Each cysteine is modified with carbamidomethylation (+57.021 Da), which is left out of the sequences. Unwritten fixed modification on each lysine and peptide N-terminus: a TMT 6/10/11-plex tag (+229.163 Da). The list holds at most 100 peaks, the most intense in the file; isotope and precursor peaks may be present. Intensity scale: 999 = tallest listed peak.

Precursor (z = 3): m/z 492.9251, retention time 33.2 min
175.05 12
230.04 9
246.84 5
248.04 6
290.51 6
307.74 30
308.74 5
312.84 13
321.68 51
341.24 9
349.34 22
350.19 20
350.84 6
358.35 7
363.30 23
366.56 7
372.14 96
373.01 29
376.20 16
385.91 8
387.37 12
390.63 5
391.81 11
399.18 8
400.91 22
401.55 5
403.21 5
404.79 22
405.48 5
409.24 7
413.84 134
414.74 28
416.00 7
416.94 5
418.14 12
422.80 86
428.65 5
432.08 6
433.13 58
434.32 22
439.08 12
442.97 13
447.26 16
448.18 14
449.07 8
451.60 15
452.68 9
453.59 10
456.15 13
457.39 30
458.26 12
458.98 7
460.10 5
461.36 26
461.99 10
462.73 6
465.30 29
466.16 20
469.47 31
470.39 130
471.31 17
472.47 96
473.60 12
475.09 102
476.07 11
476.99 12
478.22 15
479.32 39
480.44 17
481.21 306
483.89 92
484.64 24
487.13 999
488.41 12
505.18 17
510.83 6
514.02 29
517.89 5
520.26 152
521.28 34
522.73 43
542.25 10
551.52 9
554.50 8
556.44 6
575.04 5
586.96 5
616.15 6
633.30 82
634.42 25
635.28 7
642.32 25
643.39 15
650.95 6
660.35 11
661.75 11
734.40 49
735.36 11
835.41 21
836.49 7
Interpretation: STSHTTISGGGSR
Conf.: 0.99
Lower-ranked matches: none
Modifications: only the fixed ones | Elemental formula: C56[13C]4H102N19[15N]O23 | Precursor mass error: +0.2 ppm | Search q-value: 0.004 | Observed mass: 1475.753 Da
What each peak is:
321.68	b4^2
372.14	b5^2
413.84	b6-H2O^2
422.80	b6^2
433.13	y5
434.32	y5+i
470.39	b7-H2O^2
479.32	b7^2
520.26	y6
521.28	y6+i
522.73	b8^2
633.30	y7
634.42	y7+i
642.32	b4
734.40	y8
735.36	y8+i
835.41	y9
836.49	y9+i

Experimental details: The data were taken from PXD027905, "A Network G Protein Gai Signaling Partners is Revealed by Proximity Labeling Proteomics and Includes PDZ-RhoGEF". The sample analysed here came from Homo sapiens. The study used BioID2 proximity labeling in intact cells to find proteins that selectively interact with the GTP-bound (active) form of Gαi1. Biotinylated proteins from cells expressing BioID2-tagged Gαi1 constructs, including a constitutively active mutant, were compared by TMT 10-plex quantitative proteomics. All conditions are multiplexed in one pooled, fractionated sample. Peptides were produced with trypsin as the protease. Measured on Orbitrap Fusion (CID). The fragment scans are low resolution (about ±0.5 m/z).